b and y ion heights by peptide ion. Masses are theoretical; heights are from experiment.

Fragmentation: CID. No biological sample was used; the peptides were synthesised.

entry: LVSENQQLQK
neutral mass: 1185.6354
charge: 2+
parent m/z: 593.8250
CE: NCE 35
213.16  171 "b2"; 275.17  92 "y2"
300.19  48 "b3"; 379.71  19 "y6(2+)"
388.26  159 "y3"; 429.23  37 "b4"
444.23  10 "y7(2+)"; 487.75  973 "y8(2+)"
516.31  162 "y4"; 537.28  134 "y9(2+)"
543.28  43 "b5"; 644.37  113 "y5"
671.34  53 "b6"; 758.42  317 "y6"
799.39  63 "b7"; 887.46  125 "y7"
912.48  86 "b8"; 974.49  1000 "y8"
1040.54  164 "b9"; 1073.56  14 "y9"

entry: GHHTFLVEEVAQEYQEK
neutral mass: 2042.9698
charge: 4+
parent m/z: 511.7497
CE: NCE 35
147.11  5 "y1"; 195.09  2 "b2"
202.61  6 "y3(2+)"; 217.10  7 "b4(2+)"
276.16  38 "y2"; 284.14  26 "y4(2+)"
290.63  10 "b5(2+)"; 332.15  17 "b3"
347.18  10 "b6(2+)"; 348.66  11 "y5(2+)"
350.84  7 "b9(3+)"; 383.86  114 "b10(3+)"
396.71  9 "b7(2+)"; 404.21  98 "y3"
407.54  447 "b11(3+)"; 412.69  164 "y6(2+)"
433.19  27 "b4"; 448.21  166 "y7(2+)"
450.23  114 "b12(3+)"; 461.23  62 "b8(2+)"
493.24  469 "b13(3+)"; 497.75  34 "y8(2+)"
525.75  281 "b9(2+)"; 547.59  42 "b14(3+)"
562.27  15 "y9(2+)"; 567.28  195 "y4"
575.29  1000 "b10(2+)"; 580.26  16 "b5"
590.28  27 "b15(3+)"; 610.81  432 "b11(2+)"
617.30  16 "y15(3+)"; 626.79  17 "y10(2+)"
633.30  31 "b16(3+)"; 662.99  17 "y16(3+)"
674.84  147 "b12(2+)"; 676.32  53 "y11(2+)"
693.35  23 "b6"; 696.32  259 "y5"
732.86  15 "y12(2+)"; 739.36  107 "b13(2+)"
792.42  23 "b7"; 806.40  23 "y13(2+)"
820.89  12 "b14(2+)"; 824.38  244 "y6"
884.92  6 "b15(2+)"; 895.42  44 "y7"
921.46  4 "b8"; 925.45  1 "y15(2+)"
949.44  2 "b16(2+)"; 1050.50  6 "b9"
1149.57  1 "b10"

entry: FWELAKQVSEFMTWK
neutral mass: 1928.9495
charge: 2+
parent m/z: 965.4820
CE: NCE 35
333.19  73 "y2"; 334.15  152 "b2"
434.24  101 "y3"; 452.24  54 "b7(2+)"
463.20  356 "b3"; 514.25  130 "y8(2+)"
545.29  31 "b9(2+)"; 565.28  183 "y4"
576.28  101 "b4"; 578.28  43 "y9(2+)"
647.32  322 "b5"; 677.84  116 "y11(2+)"
683.35  44 "b11(2+)"; 712.35  560 "y5"
734.39  112 "y12(2+)"; 775.41  402 "b6"
798.91  200 "y13(2+)"; 841.39  397 "y6"
892.43  94 "b14(2+)"; 903.47  717 "b7"
928.42  1000 "y7"; 1002.54  242 "b8"
1027.49  436 "y8"; 1089.57  95 "b9"
1155.55  827 "y9"; 1218.62  190 "b10"
1283.65  248 "y10"; 1354.68  485 "y11"
1365.68  84 "b11"; 1467.77  95 "y12"
1496.72  73 "b12"; 1596.81  129 "y13"
1597.77  192 "b13"; 1782.89  52 "y14"
1783.85  13 "b14"

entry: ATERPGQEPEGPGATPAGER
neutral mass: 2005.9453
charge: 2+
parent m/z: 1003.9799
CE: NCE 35
432.22  12 "y4"; 458.24  133 "b4"
521.25  58 "y11(2+)"; 529.27  170 "y5"
625.29  17 "b12(2+)"; 630.32  60 "y6"
653.80  36 "b13(2+)"; 689.32  8 "b14(2+)"
701.36  63 "y7"; 740.37  107 "b7"
758.38  103 "y8"; 775.37  38 "y16(2+)"
788.37  11 "b16(2+)"; 823.89  37 "b17(2+)"
852.40  158 "b18(2+)"; 853.42  550 "y17(2+)"
855.43  161 "y9"; 869.41  736 "b8"
912.45  934 "y10"; 917.94  58 "y18(2+)"
966.46  32 "b9"; 968.46  133 "y19(2+)"
1041.50  46 "y11"; 1095.51  854 "b10"
1138.55  1000 "y12"; 1152.53  94 "b11"
1249.58  98 "b12"; 1267.59  94 "y13"
1306.60  84 "b13"; 1377.64  156 "b14"
1395.65  20 "y14"; 1452.67  64 "y15"
1478.69  234 "b15"; 1549.72  458 "y16"
1646.78  23 "b17"; 1703.80  10 "b18"
1832.84  209 "b19"

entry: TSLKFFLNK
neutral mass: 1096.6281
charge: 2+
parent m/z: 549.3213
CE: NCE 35
189.09  87 "b2"; 261.16  205 "y2"
261.16  205 "y4(2+)"; 289.17  3 "b5(2+)"
302.17  28 "b3"; 374.24  121 "y3"
398.74  94 "y6(2+)"; 419.25  14 "b7(2+)"
430.27  73 "b4"; 455.28  572 "y7(2+)"
476.27  53 "b8(2+)"; 498.80  371 "y8(2+)"
521.31  911 "y4"; 577.33  148 "b5"
668.38  1000 "y5"; 724.40  138 "b6"
796.47  512 "y6"; 837.49  338 "b7"
909.56  260 "y7"; 951.53  192 "b8"
996.59  14 "y8"

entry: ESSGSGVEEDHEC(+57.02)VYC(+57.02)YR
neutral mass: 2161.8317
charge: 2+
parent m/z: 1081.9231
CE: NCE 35
304.11  3 "b3"; 338.18  71 "y2"
448.17  9 "b5"; 498.21  250 "y3"
505.19  37 "b6"; 557.72  24 "b11(2+)"
604.26  37 "b7"; 622.24  17 "b12(2+)"
651.26  44 "y9(2+)"; 661.28  770 "y4"
733.30  39 "b8"; 760.34  244 "y5"
780.30  134 "y11(2+)"; 829.83  69 "y12(2+)"
858.34  289 "y13(2+)"; 862.34  53 "b9"
901.86  92 "y14(2+)"; 913.34  13 "b16(2+)"
920.38  904 "y6"; 930.37  343 "y15(2+)"
973.89  262 "y16(2+)"; 977.37  163 "b10"
994.87  51 "b17(2+)"; 1017.40  541 "y17(2+)"
1049.42  784 "y7"; 1114.43  104 "b11"
1186.48  1000 "y8"; 1243.47  208 "b12"
1301.50  566 "y9"; 1403.50  89 "b13"
1430.55  574 "y10"; 1502.57  201 "b14"
1559.59  508 "y11"; 1658.66  66 "y12"
1665.63  121 "b15"; 1715.68  50 "y13"
1802.71  15 "y14"; 1825.66  50 "b16"
1859.73  11 "y15"; 1988.73  15 "b17"

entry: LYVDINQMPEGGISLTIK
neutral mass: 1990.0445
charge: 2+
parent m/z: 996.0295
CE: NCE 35
361.24  29 "y3"; 376.22  2 "b3"
459.27  4 "y9(2+)"; 474.33  12 "y4"
491.25  34 "b4"; 561.36  71 "y5"
573.32  2 "y11(2+)"; 604.33  38 "b5"
637.34  5 "y12(2+)"; 674.44  11 "y6"
694.37  7 "y13(2+)"; 718.38  30 "b6"
731.47  25 "y7"; 750.91  16 "y14(2+)"
788.49  70 "y8"; 808.42  23 "y15(2+)"
846.44  91 "b7"; 857.96  54 "y16(2+)"
917.53  15 "y9"; 939.49  7 "y17(2+)"
977.48  322 "b8"; 1014.58  1000 "y10"
1074.53  10 "b9"; 1145.62  313 "y11"
1203.57  22 "b10"; 1260.59  13 "b11"
1273.68  107 "y12"; 1317.61  13 "b12"
1387.72  270 "y13"; 1430.70  68 "b13"
1500.81  49 "y14"; 1517.73  18 "b14"
1630.81  2 "b15"; 1714.90  9 "y16"
1731.86  14 "b16"; 1844.95  24 "b17"

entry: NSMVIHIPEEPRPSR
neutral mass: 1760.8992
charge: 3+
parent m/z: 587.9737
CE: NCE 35
175.12  23 "y1"; 180.11  6 "y3(2+)"
202.08  33 "b2"; 258.16  27 "y4(2+)"
262.15  31 "y2"; 306.68  215 "y5(2+)"
333.12  106 "b3"; 341.67  35 "b6(2+)"
359.20  98 "y3"; 371.20  117 "y6(2+)"
398.21  31 "b7(2+)"; 432.19  80 "b4"
435.73  31 "y7(2+)"; 484.25  279 "y8(2+)"
511.26  87 "b9(2+)"; 515.30  102 "y4"
540.79  227 "y9(2+)"; 545.28  172 "b5"
575.78  473 "b10(2+)"; 609.32  472 "y10(2+)"
612.36  85 "y5"; 624.31  27 "b11(2+)"
665.86  554 "y11(2+)"; 682.33  208 "b6"
702.36  1000 "b12(2+)"; 715.40  395 "y12(2+)"
741.40  81 "y6"; 750.89  212 "b13(2+)"
780.92  166 "y13(2+)"; 794.40  81 "b14(2+)"
795.42  462 "b7"; 892.47  17 "b8"
967.50  40 "y8"; 1021.51  21 "b9"
1150.56  35 "b10"; 1403.71  1 "b12"

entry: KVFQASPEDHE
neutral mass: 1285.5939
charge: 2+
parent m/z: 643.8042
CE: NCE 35
228.17  51 "b2"; 285.12  225 "y2"
331.19  4 "b6(2+)"; 357.14  73 "y6(2+)"
375.24  94 "b3"; 392.66  12 "y7(2+)"
400.15  202 "y3"; 444.23  18 "b8(2+)"
456.69  22 "y8(2+)"; 501.75  26 "b9(2+)"
503.30  62 "b4"; 529.19  60 "y4"
530.22  65 "y9(2+)"; 570.28  641 "b10(2+)"
574.33  216 "b5"; 579.76  238 "y10(2+)"
626.24  1000 "y5"; 661.37  289 "b6"
713.27  699 "y6"; 758.42  28 "b7"
784.31  631 "y7"; 887.46  311 "b8"
912.37  204 "y8"; 1002.49  659 "b9"
1059.44  951 "y9"; 1139.55  34 "b10"
1158.51  386 "y10"